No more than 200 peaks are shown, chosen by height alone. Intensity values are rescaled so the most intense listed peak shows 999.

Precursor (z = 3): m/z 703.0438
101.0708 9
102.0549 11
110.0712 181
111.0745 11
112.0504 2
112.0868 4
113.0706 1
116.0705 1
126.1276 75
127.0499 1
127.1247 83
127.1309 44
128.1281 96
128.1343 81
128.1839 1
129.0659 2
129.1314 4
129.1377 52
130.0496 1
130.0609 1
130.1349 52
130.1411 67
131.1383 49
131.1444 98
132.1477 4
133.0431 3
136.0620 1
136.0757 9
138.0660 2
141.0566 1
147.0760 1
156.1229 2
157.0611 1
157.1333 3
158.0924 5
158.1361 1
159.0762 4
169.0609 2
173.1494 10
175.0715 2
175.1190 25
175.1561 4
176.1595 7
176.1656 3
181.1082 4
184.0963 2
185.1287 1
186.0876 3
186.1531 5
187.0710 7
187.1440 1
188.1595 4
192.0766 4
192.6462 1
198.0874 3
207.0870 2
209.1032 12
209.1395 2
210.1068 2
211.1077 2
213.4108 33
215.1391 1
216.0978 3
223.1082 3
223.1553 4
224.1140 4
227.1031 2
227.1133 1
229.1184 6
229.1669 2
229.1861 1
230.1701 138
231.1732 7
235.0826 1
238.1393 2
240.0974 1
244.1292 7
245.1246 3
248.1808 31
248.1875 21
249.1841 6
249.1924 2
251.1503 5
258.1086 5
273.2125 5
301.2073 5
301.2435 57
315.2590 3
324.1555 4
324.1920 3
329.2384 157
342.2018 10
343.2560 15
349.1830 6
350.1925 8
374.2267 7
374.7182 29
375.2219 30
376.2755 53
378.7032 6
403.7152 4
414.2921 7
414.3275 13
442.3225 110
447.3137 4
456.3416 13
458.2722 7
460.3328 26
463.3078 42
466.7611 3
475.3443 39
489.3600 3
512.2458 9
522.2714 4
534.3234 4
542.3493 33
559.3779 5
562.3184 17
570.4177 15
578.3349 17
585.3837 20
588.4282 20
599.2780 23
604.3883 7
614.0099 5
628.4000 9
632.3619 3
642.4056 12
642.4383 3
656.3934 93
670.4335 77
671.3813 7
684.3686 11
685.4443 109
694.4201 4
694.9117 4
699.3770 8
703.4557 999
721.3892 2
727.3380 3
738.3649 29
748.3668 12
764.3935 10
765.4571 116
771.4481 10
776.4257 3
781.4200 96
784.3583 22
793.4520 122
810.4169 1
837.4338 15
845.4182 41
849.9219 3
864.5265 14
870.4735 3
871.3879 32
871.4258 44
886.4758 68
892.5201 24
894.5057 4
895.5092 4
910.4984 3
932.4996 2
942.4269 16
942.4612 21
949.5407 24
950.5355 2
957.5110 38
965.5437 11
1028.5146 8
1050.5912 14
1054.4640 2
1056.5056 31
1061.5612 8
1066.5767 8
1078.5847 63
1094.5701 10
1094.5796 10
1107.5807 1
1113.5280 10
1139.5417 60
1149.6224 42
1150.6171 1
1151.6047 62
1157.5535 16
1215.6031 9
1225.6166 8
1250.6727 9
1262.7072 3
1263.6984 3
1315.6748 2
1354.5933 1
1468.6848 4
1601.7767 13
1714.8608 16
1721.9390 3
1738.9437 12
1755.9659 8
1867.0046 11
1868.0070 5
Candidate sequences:
1. (+229.16)-ALQNHVGEALPPEM(+15.99)VTR (prob. 99%)
Modifications: a TMT 6/10/11-plex tag on the N-terminus and oxidation on M14
Calculated monoisotopic mass: 2106.1095 Da
Error: +0.1 ppm
Matched intensity: 41%
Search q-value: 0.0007
From protein: MTOR-associated protein MEAK7 (MEAK7, Q6P9B6)
Residues: 49-65
Protein's organism: Homo sapiens
Order not fixed by the main ion series: P12-E13, M14-T16
Peak assignments:
  101.0708 Q immonium
  102.0549 E immonium
  110.0712 H immonium
  111.0745 H immonium M+1
  112.0868 R-NH3 immonium
  126.1276 tag reporter
  127.1247 tag reporter
  127.1309 tag reporter
  128.1281 tag reporter
  128.1343 tag reporter
  129.1314 tag reporter
  129.1377 tag reporter
  130.1349 tag reporter
  130.1411 tag reporter
  131.1383 tag reporter
  131.1444 tag reporter
  132.1477 tag reporter M+1
  158.0924 y1-NH3+
  175.1190 y1+
  230.1701 intact tag
  231.1732 intact tag M+1
  240.0974 internal GEA-H2O
  258.1086 internal GEA
  273.2125 a1+
  301.2073 b1+
  324.1555 internal PPE
  414.2921 b2+
  458.2722 y4-CH4SO+
  466.7611 b7-NH3++
  522.2714 y4+
  542.3493 b3+
  628.4000 a4+
  656.3934 b4+
  671.3813 b11-H2O++
  684.3686 y6-CH4SO+
  748.3668 y6+
  765.4571 a5+
  776.4257 b5-NH3+
  781.4200 y7-CH4SO+
  793.4520 b5+
  845.4182 y7+
  864.5265 a6+
  892.5201 b6+
  894.5057 y8-CH4SO+
  895.5092 y8-CH4SO+ M+1
  949.5407 b7+
  950.5355 b7+ M+1
  965.5437 y9-CH4SO+
  1050.5912 a8+
  1061.5612 b8-NH3+
  1078.5847 b8+
  1094.5796 y10-CH4SO+
  1149.6224 b9+
  1150.6171 b9+ M+1
  1151.6047 y11-CH4SO+
  1215.6031 y11+
  1250.6727 y12-CH4SO+
  1262.7072 b10+

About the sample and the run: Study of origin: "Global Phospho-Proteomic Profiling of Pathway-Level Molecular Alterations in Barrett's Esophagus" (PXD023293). The sample was prepared from Homo sapiens. Enzyme used for proteolysis: trypsin. The instrument used was Q Exactive HF-X. Where isotope peaks gave a fragment's charge, it was converted to its singly charged m/z.